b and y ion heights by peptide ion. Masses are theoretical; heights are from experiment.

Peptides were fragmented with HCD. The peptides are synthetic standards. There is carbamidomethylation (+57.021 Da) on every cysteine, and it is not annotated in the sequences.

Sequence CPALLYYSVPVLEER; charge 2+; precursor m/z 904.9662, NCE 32
175.119, 10 "y1"
258.091, 12 "b2"
304.162, 12 "y2"
329.128, 97 "b3"
433.204, 3 "y3"
442.212, 48 "b4"
546.288, 3 "y4"
555.296, 23 "b5"
645.357, 2 "y5"
718.359, 9 "b6"
742.409, 44 "y6"
841.478, 14 "y7"
881.423, 3 "b7"
928.510, 45 "y8"
1091.573, 72 "y9"
1254.636, 100 "y10"
1367.721, 66 "y11"
1480.805, 19 "y12"
1551.842, 8 "y13"

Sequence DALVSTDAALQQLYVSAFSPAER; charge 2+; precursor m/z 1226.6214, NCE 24
175.119, 6 "y1"
300.155, 27 "b3"
399.224, 13 "b4"
472.251, 46 "y4"
559.283, 67 "y5"
706.352, 31 "y6"
773.368, 15 "b8"
777.389, 29 "y7"
844.405, 40 "b9"
864.421, 100 "y8"
957.489, 21 "b10"
963.489, 48 "y9"
1027.513, 4 "y19^2+"
1126.553, 69 "y10"
1213.606, 19 "b12"
1239.637, 33 "y11"
1326.690, 37 "b13"
1367.695, 35 "y12"
1489.753, 17 "b14"
1495.754, 54 "y13"
1588.822, 19 "b15"
1608.838, 37 "y14"
1679.875, 13 "y15"
1865.939, 8 "y17"
1966.987, 8 "y18"

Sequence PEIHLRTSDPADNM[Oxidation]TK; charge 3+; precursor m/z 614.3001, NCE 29
147.113, 6 "y1"
227.103, 53 "b2"
248.160, 6 "y2"
340.187, 11 "b3"
373.719, 6 "b6^2+"
396.681, 14 "y7^2+"
467.759, 3 "b8^2+"
477.246, 6 "b4"
509.239, 14 "y4"
525.272, 100 "b9^2+"
573.799, 3 "b10^2+"
624.266, 6 "y5"
626.285, 11 "y11^2+"
666.831, 11 "b12^2+"
682.827, 22 "y12^2+"
695.303, 6 "y6"
723.852, 8 "b13^2+"
751.357, 44 "y13^2+"
792.356, 56 "y7"
797.370, 3 "b14^2+"
807.899, 47 "y14^2+"
872.420, 22 "y15^2+"
1049.537, 11 "b9"